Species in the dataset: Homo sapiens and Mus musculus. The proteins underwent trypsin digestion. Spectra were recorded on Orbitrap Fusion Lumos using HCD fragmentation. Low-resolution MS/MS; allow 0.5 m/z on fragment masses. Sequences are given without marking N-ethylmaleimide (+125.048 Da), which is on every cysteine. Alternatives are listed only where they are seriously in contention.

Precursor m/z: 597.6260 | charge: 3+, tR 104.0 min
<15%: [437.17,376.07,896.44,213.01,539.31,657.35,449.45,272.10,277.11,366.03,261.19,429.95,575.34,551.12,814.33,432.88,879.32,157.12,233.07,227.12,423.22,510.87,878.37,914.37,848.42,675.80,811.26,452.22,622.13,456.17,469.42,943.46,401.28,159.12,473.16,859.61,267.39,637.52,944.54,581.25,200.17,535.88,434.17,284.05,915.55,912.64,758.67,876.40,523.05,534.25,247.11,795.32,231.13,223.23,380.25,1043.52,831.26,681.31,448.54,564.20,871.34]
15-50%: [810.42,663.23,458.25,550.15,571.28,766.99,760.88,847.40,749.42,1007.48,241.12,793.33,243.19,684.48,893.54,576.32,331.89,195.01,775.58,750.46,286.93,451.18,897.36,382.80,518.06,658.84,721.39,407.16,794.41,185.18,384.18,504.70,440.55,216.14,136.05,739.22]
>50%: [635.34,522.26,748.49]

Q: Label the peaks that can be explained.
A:
407.16: y3 +M[+15.9949]LK
522.26: y4 +D
635.34: y5 +L
748.49: y6 +L
876.40: y7 +Q
766.99: y13²⁺
681.31: b6
458.25: b8²⁺ +FS
1043.52: b9 +Q
241.12: b2-H2O
550.15: b5-H2O
663.23: b6-H2O
231.13: a2
551.12: b5-H2O iso1
749.42: y6 iso1

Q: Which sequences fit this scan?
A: EEDGHLFSQLLDM[+15.9949]LK (prob. 0.99)